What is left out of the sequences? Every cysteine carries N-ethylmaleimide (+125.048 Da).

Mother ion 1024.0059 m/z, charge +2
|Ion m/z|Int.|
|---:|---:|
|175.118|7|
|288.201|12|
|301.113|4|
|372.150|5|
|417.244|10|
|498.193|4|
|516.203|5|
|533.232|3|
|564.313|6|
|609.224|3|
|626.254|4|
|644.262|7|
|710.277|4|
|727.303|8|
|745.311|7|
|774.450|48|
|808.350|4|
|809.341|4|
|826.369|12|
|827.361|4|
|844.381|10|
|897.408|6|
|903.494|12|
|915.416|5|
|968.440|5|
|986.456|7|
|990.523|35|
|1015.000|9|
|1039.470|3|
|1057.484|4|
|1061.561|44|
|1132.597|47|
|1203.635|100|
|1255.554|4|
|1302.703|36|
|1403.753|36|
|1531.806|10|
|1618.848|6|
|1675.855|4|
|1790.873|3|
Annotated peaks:
175.12	y1 +R
288.20	y2 +I
417.24	y3 +E
564.31	y4 +F
774.45	y6 +PL
903.49	y7 +E
990.52	y8 +S
1061.56	y9 +A
1132.60	y10 +A
1203.64	y11 +A
1302.70	y12 +V
1403.75	y13 +T
1531.81	y14 +Q
1618.85	y15 +S
1675.86	y16 +G
1790.87	y17 +D
372.15	b4
516.20	b6 +GS
644.26	b7 +Q
745.31	b8 +T
844.38	b9 +V
915.42	b10 +A
986.46	b11 +A
1057.48	b12 +A
498.19	b6-H2O
626.25	b7-H2O
727.30	b8-H2O
826.37	b9-H2O
897.41	b10-H2O
968.44	b11-H2O
1039.47	b12-H2O
1255.55	b14-H2O
1015.00	prec-H2O 2+
301.11	internal GQD
Sequence: AGQDGSQTVAAASEPLFEIR
Probability: 99%
Mods: none
Chemical formula: C87H139N25O32
Calculated mass: 2046.0018 Da
Precursor error: -2.2 ppm
Observed mass: 2045.997 Da

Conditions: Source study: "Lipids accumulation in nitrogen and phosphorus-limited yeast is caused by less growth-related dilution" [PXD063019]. Organisms in this study: Yarrowia lipolytica and Rhodotorula toruloides. Sample conditions: strain: IFO0880; material: cells; method: label-free data-dependent acquisition, Orbitrap Fusion Lumos. Protein cleavage by trypsin. Peptide fragmentation: HCD.